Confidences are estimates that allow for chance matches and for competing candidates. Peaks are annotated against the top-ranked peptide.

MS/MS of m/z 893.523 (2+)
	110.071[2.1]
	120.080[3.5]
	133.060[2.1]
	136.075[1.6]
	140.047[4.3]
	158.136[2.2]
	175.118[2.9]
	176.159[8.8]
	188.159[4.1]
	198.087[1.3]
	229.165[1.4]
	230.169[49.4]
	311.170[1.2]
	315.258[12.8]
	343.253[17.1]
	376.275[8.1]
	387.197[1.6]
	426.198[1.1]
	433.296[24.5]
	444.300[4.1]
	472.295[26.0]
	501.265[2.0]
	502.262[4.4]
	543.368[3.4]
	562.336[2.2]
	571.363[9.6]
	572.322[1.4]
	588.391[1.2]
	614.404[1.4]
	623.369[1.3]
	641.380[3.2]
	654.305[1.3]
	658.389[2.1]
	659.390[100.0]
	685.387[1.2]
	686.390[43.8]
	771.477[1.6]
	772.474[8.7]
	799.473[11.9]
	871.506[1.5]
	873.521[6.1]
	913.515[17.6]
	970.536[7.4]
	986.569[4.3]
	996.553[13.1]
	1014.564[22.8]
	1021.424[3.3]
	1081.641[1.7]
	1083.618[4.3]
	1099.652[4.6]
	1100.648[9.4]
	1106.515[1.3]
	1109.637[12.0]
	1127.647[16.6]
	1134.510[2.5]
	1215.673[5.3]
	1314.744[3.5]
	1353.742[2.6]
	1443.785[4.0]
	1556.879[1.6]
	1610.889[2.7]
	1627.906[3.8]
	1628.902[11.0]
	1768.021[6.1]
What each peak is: y(1) at 376.275; y(2) at 433.296; y(3) at 562.336; y(4) at 659.390; y(5) at 772.474; y(6) at 873.521; y(8) at 1100.648; y(9) at 1215.673; y(10) at 1314.744; y(11) at 1443.785; b(1) at 343.253; b(2) at 472.295; b(3) at 571.363; b(4) at 686.390; b(5) at 799.473; b(6) at 913.515; b(7) at 1014.564; b(8) at 1127.647; b(10) at 1353.742; y(4)-H2O at 641.380; y(7)-NH3 at 970.536; y(8)-NH3 at 1083.618; b(7)-H2O at 996.553; b(8)-H2O at 1109.637; a(1) at 315.258; a(2) at 444.300; a(3) at 543.368; a(5) at 771.477; a(7) at 986.569; a(8) at 1099.652; cleaved tag at 230.169
Top hit: [TMT6plex]-IEVDLNTIPEGK[TMT6plex]
Posterior probability: 99%
Also possible: nothing close
Modified residues: a TMT 6/10/11-plex tag on the N-terminus and a TMT 6/10/11-plex tag on K12; Formula: C74[13C]8H138N16[15N]2O25; Calculated monoisotopic mass: 1785.0290 Da; Share of listed intensity explained: 84%; Source protein: Cytochrome b-c1 complex subunit Rieske, mitochondrial (NEMVEDRAFT_v1g212662, A7SI73); Species: Nematostella vectensis; Measured neutral mass: 1785.031 Da

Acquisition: Organism: Nematostella vectensis. Protease used: trypsin. Instrument used: Q Exactive.